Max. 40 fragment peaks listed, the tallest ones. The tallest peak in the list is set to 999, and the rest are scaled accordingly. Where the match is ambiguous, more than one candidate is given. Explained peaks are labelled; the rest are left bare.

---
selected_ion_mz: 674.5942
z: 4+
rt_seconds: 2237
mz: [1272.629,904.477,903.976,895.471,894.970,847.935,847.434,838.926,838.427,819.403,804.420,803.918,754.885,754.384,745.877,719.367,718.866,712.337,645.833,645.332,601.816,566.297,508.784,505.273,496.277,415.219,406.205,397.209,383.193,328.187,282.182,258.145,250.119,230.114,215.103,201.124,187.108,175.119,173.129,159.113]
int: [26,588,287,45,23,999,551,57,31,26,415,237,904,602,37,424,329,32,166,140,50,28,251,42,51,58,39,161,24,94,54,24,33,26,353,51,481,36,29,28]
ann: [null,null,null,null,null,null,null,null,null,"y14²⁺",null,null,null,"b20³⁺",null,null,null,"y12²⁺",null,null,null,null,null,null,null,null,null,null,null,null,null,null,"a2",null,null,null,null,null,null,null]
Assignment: NYNPKSQILTLTAEVTKQC(cam)AQC(cam)K (possible)
Another precursor seems to contribute: DVLSVAFSADNRQIVSGSR [z=3] - y1 175.119, b2 215.103, b3 328.187, y4 406.205, b4 415.219, y5 505.273

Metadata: The sample was prepared from Drosophila melanogaster. Sample details: material: ovary; genotype: transgenic Zucchini-TurboID; treatment: bait: Zucchini-TurboID; extract: streptavidin-enriched biotinylated peptides. Digestion was done with trypsin. MS/MS on Orbitrap Eclipse, fragmentation by HCD.